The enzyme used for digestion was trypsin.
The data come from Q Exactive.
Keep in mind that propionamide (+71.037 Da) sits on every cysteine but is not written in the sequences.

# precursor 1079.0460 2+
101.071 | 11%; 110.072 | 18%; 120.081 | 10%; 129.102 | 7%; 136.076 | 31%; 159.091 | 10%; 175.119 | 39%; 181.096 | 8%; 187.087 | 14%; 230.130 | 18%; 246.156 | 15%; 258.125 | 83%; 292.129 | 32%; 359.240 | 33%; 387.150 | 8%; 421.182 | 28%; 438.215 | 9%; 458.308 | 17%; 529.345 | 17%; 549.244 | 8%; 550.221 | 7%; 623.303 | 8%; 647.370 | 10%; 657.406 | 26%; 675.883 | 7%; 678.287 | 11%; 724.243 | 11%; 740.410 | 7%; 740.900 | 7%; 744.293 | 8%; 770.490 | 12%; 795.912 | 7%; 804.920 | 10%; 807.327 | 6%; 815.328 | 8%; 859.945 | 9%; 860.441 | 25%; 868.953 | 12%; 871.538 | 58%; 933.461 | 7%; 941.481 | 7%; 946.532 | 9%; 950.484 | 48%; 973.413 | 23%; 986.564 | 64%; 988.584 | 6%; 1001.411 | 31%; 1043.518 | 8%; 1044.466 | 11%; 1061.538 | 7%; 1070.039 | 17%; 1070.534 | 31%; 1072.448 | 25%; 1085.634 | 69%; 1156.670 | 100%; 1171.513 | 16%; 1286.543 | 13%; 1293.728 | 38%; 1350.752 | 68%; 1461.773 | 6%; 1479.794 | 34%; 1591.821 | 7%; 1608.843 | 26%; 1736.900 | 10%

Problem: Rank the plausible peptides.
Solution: AWYQEEGHAVDTIQAVLAR
How sure: 99%

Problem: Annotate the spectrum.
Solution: y1 +R 175.119; y2 +A 246.156; y3 +L 359.240; y4 +V 458.308; y5 +A 529.345; y6 +Q 657.406; y7 +I 770.490; y8 +T 871.538; y9 +D 986.564; y10 +V 1085.634; y11 +A 1156.670; y12 +H 1293.728; y12++ 647.370; y13 +G 1350.752; y13++ 675.883; y14 +E 1479.794; y15 +E 1608.843; y15++ 804.920; y16 +Q 1736.900; y16++ 868.953; y17++ +Y 950.484; y18++ +W 1043.518; b2 +AW 258.125; b3 +Y 421.182; b4 +Q 549.244; b5 +E 678.287; b6 +E 807.327; b8 +GH 1001.411; b9 +A 1072.448; b10 +V 1171.513; b11 +D 1286.543; y14-H2O 1461.773; y15-NH3 1591.821; y15-H2O++ 795.912; y16-H2O++ 859.945; y16-NH3++ 860.441; y17-H2O++ 941.481; a2 230.130; a8 973.413; precursor-H2O++ 1070.039; precursor-NH3++ 1070.534; YQ internal 292.129; QEE internal 387.150; immonium Q 101.071; immonium H 110.072; immonium Y 136.076; immonium W 159.091

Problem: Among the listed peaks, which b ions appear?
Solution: b2, b3, b4, b5, b6, b8, b9, b10 and b11.

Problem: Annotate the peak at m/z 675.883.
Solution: Ion: y13++. m/z: 675.883. Corresponds to the last 13 residues (GHAVDTIQAVLAR), charge 2+.

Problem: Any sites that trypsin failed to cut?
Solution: Missed cleavages: none.

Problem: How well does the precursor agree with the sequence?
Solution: Error +5.7 ppm vs. calculated m/z 1079.0398.